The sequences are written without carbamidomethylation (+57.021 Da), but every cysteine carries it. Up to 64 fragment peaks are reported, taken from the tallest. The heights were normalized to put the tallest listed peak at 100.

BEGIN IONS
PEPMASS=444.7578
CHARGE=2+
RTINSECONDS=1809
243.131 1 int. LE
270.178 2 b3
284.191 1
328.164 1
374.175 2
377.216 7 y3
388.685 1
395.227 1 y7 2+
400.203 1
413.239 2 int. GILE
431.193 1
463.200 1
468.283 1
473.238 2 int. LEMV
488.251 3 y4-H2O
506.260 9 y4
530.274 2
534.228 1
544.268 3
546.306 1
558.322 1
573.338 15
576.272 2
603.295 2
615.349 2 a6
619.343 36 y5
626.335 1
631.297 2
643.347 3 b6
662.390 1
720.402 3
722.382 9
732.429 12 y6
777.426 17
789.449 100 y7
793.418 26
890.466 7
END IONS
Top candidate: VGILEMVK 0.99
Modified residues: none
Chemical formula: C40H73N9O11S
Monoisotopic mass: 887.5150 Da
Precursor error: -15.7 ppm
Share of listed intensity explained: 64%
Backbone bonds with an ion: 6 of 7
Protein: Glycerol-3-phosphate dehydrogenase [NAD(+)] (PDIGIT_LOCUS14851, A0A9W4UVE8)
Protein positions: 298-305
Taxon: Periconia digitata
Stretches of unproven order: V7-K8

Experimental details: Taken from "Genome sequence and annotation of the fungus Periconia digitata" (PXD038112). Taxonomy: Periconia digitata. Conditions of this sample: strain: Y3 (CNCM I-4278); material: mycelium. The proteins underwent trypsin digestion. Source instrument: timsTOF Pro.